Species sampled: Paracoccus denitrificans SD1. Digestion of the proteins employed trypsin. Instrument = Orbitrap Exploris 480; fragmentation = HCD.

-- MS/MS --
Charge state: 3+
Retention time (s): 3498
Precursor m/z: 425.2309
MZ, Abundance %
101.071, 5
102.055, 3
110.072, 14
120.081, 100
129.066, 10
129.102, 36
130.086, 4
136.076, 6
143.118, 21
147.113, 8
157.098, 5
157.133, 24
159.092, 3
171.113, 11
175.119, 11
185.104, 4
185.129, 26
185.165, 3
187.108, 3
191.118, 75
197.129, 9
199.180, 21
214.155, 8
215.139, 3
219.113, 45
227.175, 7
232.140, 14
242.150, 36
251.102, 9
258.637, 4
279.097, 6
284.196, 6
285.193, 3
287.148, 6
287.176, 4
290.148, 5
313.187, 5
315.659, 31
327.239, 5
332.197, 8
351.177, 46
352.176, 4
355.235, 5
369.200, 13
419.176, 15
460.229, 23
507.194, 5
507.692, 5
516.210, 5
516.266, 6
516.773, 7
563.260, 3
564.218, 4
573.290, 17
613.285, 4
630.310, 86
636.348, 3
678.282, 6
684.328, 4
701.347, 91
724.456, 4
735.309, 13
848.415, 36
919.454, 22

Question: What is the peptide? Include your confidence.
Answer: AGIIAFAGGFHGR 0.99

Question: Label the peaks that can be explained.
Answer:
a2: 101.071
imm H: 110.072
imm F: 120.081
b2: 129.066
internal GI-CO: 143.118
internal IA-CO: 157.133
internal GI: 171.113
y1: 175.119
y3++: 185.104
internal IA: 185.129
internal AF-CO: 191.118
internal II-CO: 199.180
a3: 214.155
internal AF: 219.113
internal II: 227.175
y2: 232.140
b3: 242.150
y4++: 258.637
internal GII: 284.196
y5++: 287.148
internal AFA: 290.148
y6++: 315.659
a4: 327.239
internal IAF: 332.197
y7++: 351.177
y3-NH3: 352.176
b4: 355.235
y3: 369.200
y9++: 460.229
y4: 516.266
y10++: 516.773
y5: 573.290
y6-NH3: 613.285
y6: 630.310
y7: 701.347
y8: 848.415
y9: 919.454

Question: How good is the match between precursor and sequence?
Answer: The calculated m/z comes out at 425.2315, for an error of -1.5 ppm.